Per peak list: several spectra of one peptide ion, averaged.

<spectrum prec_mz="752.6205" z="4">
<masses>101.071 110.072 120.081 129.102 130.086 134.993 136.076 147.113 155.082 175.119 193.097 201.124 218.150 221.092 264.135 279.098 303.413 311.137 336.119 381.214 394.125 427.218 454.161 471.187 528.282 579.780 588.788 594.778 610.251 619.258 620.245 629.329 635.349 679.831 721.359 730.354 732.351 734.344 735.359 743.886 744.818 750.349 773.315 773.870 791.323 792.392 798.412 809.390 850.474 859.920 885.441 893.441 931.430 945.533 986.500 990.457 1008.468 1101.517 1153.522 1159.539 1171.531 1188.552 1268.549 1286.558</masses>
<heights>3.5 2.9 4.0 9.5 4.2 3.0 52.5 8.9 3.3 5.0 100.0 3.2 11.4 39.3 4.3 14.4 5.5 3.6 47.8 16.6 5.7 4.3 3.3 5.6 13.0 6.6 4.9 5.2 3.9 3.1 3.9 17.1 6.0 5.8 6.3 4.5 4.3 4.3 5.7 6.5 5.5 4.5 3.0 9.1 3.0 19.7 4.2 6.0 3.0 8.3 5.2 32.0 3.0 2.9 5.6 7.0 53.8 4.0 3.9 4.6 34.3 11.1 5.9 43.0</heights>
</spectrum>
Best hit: QAQDGHLPTLDLTASTGISDTSYSGSKTR
Conf.: 99%
Monoisotopic mass: 3006.4530 Da
Protein: Outer membrane protein TolC (tolC, P02930)
Position in protein: 261-289
Taxon: Escherichia coli
Assignments:
imm Y 136.076
y11-NH3 1171.531
y11 1188.552
y15++ 773.870
y17++ 859.920
b11-H2O++ 579.780
y14-H2O++ 721.359
y6 635.349
y16++ 809.390
y13++ 679.831
y9 986.500
y8 885.441
y11++ 594.778
y1 175.119
b11++ 588.788
b11-NH3 1159.539
b7 750.349
y14++ 730.354
b7-H2O 732.351
int PTLD 427.218
y7 798.412
y10 1101.517
b6-NH3 620.245
b3-NH3 311.137
a1 101.071
b6-H2O 619.258
b9-NH3 931.430
imm H 110.072

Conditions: Sample: Escherichia coli. Fragmentation was carried out by HCD.